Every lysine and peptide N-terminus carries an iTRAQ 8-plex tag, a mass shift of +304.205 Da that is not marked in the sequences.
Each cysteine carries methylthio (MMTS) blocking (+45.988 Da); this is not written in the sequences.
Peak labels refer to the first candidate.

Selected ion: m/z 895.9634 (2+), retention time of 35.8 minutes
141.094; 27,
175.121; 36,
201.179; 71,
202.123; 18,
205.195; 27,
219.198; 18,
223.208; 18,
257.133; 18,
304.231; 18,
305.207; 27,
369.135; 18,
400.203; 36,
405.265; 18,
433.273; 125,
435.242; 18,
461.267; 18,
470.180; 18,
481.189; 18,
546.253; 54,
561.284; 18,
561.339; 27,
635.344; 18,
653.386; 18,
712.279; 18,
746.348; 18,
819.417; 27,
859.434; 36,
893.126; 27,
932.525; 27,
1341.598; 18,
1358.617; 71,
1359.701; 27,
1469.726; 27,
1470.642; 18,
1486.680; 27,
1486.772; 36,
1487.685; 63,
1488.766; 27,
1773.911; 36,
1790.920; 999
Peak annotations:
y1 +R	175.121
y4 +ENQ	546.253
y6 +AE	746.348
y7 +L	859.434
b1 +Q	433.273
b2 +Q	561.339
b4 +EE	819.417
b10	1488.766
y3-NH3	400.203
Candidates, best first:
- QQEELLAEENQR, probability 99%
PTMs: only the fixed ones
Elemental formula: C67[13C]7H123N22[15N]O28
Mass error: +0.5 ppm
Share of listed intensity explained: 18%
Backbone bonds with an ion: 8 of 11
Protein match: Plectin (PLEC, Q15149)
Residues: 2719-2730
Taxon: Homo sapiens
Neutral mass: 1789.912 Da
Residues whose order the peaks leave open: A7-E8, E9-N10

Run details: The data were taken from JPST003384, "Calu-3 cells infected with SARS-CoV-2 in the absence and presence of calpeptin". The sample analysed here came from Homo sapiens. Recorded for this sample: strain: Calu-3; material: cells. Protein digestion was performed with trypsin. Data were collected on TripleTOF 5600.